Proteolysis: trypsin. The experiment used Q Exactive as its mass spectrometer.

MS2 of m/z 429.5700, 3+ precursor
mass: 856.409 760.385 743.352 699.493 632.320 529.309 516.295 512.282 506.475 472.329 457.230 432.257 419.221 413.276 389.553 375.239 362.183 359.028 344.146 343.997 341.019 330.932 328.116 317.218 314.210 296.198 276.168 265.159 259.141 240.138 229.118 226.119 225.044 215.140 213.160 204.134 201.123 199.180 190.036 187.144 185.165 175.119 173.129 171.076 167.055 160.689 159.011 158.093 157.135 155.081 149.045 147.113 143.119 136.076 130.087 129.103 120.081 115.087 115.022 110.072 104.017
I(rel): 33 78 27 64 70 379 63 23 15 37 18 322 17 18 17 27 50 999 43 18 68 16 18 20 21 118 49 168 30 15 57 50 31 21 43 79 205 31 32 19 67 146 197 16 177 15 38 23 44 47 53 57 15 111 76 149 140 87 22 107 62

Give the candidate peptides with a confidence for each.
{"ISIVEDTPGVTR": 0.99}

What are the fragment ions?
y1-NH3 158.093
a2 173.129
y1 175.119
b2 201.123
y2-NH3 259.141
y5^2 265.159
y2 276.168
b3-H2O 296.198
b3 314.210
VED internal 344.146
y3 375.239
b4 413.276
y4 432.257
IVED internal 457.230
y5-NH3 512.282
y5 529.309
y8-H2O 856.409

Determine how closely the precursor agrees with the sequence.
A theoretical m/z of 429.5699 puts the error at +0.3 ppm.